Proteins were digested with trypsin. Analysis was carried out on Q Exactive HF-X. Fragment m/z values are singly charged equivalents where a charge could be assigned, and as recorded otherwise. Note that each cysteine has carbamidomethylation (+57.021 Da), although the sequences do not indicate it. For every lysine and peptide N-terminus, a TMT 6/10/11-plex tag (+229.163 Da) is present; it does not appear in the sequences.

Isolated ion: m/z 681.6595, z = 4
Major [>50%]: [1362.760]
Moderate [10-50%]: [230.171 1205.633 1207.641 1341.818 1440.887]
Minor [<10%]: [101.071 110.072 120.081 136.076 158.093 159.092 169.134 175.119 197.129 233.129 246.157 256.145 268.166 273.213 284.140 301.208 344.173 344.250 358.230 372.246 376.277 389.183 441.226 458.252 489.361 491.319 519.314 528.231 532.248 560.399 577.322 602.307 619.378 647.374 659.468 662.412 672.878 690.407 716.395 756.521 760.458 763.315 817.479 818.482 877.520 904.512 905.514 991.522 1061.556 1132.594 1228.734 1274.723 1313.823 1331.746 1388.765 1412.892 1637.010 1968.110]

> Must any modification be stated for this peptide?
No modifications to list.

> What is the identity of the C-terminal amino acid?
The residue is lysine (K).

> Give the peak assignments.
{"y(1) +K": 376.277, "y(2) +I": 489.361, "y(3) +A": 560.399, "y(4) +V": 659.468, "y(5) +P": 756.521, "b(1) +Q": 358.230, "b(7)": 1228.734, "b(8) +L": 1341.818, "b(9) +V": 1440.887, "b(11) +PV": 1637.010, "b(14) +SED": 1968.110, "b(8)-H2O^2": 662.412, "a(8)": 1313.823, "a(9)": 1412.892, "int PVA": 268.166, "int PVSED": 528.231, "Imm-Q": 101.071, "whole tag": 230.171}

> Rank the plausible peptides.
QVEVKEGLVPVSEDPVAIK, 99%